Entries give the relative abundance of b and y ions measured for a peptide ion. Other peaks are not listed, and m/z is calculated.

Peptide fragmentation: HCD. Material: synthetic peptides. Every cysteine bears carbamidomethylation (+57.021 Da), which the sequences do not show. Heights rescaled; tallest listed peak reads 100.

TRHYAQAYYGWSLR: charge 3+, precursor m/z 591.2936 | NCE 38
175.119 → 89 [y1]
258.156 → 12 [b2]
279.643 → 18 [b4++]
288.203 → 4 [y2]
315.161 → 26 [b5++]
375.235 → 19 [y3]
379.191 → 78 [b6++]
395.215 → 47 [b3]
414.709 → 28 [b7++]
558.278 → 19 [b4]
561.314 → 23 [y4]
618.336 → 100 [y5]
629.315 → 56 [b5]
757.374 → 22 [b6]
781.399 → 81 [y6]
828.411 → 31 [b7]
944.462 → 32 [y7]
991.474 → 7 [b8]
1015.500 → 21 [y8]
1143.558 → 3 [y9]

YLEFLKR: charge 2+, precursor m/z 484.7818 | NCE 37
175.119 → 33 [y1]
277.155 → 15 [b2]
282.187 → 4 [y4++]
303.214 → 9 [y2]
346.708 → 2 [y5++]
403.250 → 5 [y6++]
406.197 → 2 [b3]
416.298 → 13 [y3]
563.366 → 45 [y4]
692.409 → 100 [y5]
805.493 → 32 [y6]

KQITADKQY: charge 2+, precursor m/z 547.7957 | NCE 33
182.081 → 15 [y1]
257.161 → 25 [b2]
310.140 → 24 [y2]
370.245 → 38 [b3]
393.229 → 6 [b7++]
438.235 → 24 [y3]
457.259 → 46 [b8++]
471.293 → 12 [b4]
542.330 → 18 [b5]
553.262 → 17 [y4]
624.299 → 17 [y5]
657.357 → 100 [b6]
725.346 → 49 [y6]
785.452 → 93 [b7]
838.430 → 58 [y7]
913.510 → 6 [b8]
966.489 → 20 [y8]

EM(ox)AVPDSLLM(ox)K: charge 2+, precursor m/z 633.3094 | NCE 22
147.113 → 1 [y1]
277.085 → 6 [b2]
294.148 → 1 [y2]
348.122 → 9 [b3]
407.232 → 1 [y3]
410.218 → 4 [y7++]
447.191 → 20 [b4]
459.752 → 1 [y8++]
495.270 → 1 [y9++]
520.316 → 1 [y4]
544.244 → 1 [b5]
568.788 → 1 [y10++]
607.348 → 3 [y5]
659.271 → 1 [b6]
722.375 → 1 [y6]
746.303 → 1 [b7]
819.428 → 100 [y7]
859.387 → 1 [b8]
918.496 → 4 [y8]
972.471 → 1 [b9]
989.534 → 8 [y9]
1119.506 → 1 [b10]

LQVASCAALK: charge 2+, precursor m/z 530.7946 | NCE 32
147.113 → 23 [y1]
242.150 → 100 [b2]
260.197 → 8 [y2]
331.234 → 7 [y3]
341.218 → 15 [b3]
562.302 → 14 [y5]
649.334 → 27 [y6]
659.318 → 9 [b6]
720.371 → 56 [y7]
801.392 → 6 [b8]
819.439 → 97 [y8]
947.498 → 6 [y9]

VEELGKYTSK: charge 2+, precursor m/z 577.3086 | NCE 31
147.113 → 36 [y1]
229.118 → 100 [b2]
234.145 → 13 [y2]
335.193 → 11 [y3]
358.161 → 61 [b3]
398.732 → 8 [y7++]
463.253 → 41 [y8++]
471.245 → 6 [b4]
498.256 → 17 [y4]
504.256 → 8 [b9++]
527.774 → 73 [y9++]
528.266 → 37 [b5]
626.351 → 13 [y5]
683.372 → 84 [y6]
796.456 → 53 [y7]
925.499 → 97 [y8]
1054.542 → 31 [y9]

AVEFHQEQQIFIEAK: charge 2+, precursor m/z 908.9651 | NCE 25
147.113 → 16 [y1]
171.113 → 7 [b2]
218.150 → 49 [y2]
300.155 → 18 [b3]
347.193 → 51 [y3]
447.224 → 6 [b4]
460.277 → 28 [y4]
549.254 → 19 [b9++]
584.283 → 30 [b5]
605.796 → 33 [b10++]
607.345 → 45 [y5]
679.330 → 25 [b11++]
685.857 → 77 [y11++]
712.341 → 36 [b6]
720.429 → 8 [y6]
735.872 → 21 [b12++]
759.391 → 100 [y12++]
800.394 → 17 [b13++]
823.912 → 66 [y13++]
841.384 → 25 [b7]
848.488 → 8 [y7]
969.442 → 7 [b8]
976.546 → 17 [y8]
1097.501 → 27 [b9]
1105.589 → 42 [y9]
1210.585 → 58 [b10]
1233.647 → 63 [y10]
1357.654 → 38 [b11]
1370.706 → 32 [y11]
1470.738 → 38 [b12]
1599.780 → 33 [b13]
1670.817 → 6 [b14]

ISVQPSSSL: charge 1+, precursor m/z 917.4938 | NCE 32
132.102 → 1 [y1]
201.123 → 10 [b2]
219.134 → 4 [y2]
300.192 → 3 [b3]
306.166 → 6 [y3]
393.198 → 4 [y4]
428.250 → 7 [b4]
490.251 → 100 [y5]
525.303 → 1 [b5]
612.335 → 1 [b6]
618.309 → 5 [y6]
699.367 → 1 [b7]
786.399 → 1 [b8]